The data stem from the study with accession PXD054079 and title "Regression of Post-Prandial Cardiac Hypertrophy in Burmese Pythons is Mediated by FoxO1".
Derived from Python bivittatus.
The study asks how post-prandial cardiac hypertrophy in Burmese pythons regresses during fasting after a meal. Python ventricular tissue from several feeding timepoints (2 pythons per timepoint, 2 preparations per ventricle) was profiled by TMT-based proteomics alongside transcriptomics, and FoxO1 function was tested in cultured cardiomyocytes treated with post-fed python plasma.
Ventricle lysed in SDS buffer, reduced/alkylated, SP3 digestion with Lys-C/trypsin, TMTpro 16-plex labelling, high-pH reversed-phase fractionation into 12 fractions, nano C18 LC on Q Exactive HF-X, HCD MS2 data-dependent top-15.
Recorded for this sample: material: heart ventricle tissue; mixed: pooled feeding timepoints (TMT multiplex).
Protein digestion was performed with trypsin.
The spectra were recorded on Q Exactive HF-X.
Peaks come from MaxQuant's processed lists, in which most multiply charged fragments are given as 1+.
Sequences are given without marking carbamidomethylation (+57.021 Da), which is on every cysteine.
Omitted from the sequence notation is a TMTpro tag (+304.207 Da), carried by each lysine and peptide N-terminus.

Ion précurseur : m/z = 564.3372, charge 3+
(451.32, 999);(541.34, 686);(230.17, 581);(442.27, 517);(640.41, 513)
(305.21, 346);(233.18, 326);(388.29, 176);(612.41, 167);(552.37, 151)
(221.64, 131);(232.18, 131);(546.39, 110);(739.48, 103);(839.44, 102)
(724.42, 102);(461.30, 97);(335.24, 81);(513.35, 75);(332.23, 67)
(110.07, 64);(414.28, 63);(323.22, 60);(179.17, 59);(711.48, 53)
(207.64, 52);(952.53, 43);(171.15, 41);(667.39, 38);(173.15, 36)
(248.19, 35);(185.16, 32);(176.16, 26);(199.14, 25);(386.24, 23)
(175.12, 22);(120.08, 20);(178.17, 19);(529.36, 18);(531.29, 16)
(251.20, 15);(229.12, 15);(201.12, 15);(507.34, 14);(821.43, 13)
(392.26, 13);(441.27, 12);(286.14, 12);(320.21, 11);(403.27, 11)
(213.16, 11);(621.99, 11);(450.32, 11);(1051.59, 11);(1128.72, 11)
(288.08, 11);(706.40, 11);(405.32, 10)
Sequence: HVVVLDGDTK
Certainty: high, 99%
Close rivals: n/a
Elemental formula: C63[13C]14H129N15[15N]4O22 | Share of listed intensity explained: 68% | Cleavages seen: 9 of 9 | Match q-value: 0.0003 | Organism: Python bivittatus | Precursor neutral mass: 1689.990 Da | Order not shown by the fragments: none
Peak assignments: 451.32 y(1), 541.34 b(2), 442.27 b(1), 640.41 b(3), 305.21 intact tag, 612.41 a(3), 552.37 y(2), 221.64 b(1)^2+, 739.48 b(4), 839.44 y(5), 724.42 y(4), 513.35 a(2), 110.07 imm. H, 414.28 a(1), 711.48 a(4), 952.53 y(6), 171.15 int. VV-28, 667.39 y(3), 185.16 int. VL-28, 199.14 int. VV, 229.12 int. LD, 201.12 int. LD-28, 821.43 y(5)-18, 286.14 int. LDG, 213.16 int. VL, 1051.59 y(7), 288.08 int. DGD, 706.40 y(4)-18